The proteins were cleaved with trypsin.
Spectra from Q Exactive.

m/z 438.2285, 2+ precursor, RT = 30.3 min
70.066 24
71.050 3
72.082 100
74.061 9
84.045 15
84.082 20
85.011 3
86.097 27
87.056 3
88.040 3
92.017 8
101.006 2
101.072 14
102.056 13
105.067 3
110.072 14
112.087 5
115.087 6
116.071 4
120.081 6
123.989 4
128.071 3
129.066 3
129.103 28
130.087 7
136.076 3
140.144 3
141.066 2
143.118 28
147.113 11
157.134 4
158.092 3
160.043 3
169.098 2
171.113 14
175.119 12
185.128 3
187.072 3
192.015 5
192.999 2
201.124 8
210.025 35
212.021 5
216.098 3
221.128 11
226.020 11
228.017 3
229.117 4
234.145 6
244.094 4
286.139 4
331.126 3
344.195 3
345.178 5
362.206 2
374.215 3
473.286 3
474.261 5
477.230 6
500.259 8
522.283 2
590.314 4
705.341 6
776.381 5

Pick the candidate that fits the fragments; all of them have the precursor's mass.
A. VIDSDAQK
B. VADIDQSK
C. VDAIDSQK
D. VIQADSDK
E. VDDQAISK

Answer: B

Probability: 99%
Identified fragments: y1 147.113 | y2 234.145 | y3 362.206 | y4 477.230 | y5 590.314 | y6 705.341 | y7 776.381 | b2 171.113 | b3 286.139 | y1-H2O 129.103 | y1-NH3 130.087 | y3-H2O 344.195 | y3-NH3 345.178 | a2 143.118 | int DQS 331.126 | imm. V 72.082 | imm. Q-NH3 84.045 | imm. K-NH3 84.082 | imm. L/I 86.097 | imm. D 88.040 | imm. Q 101.072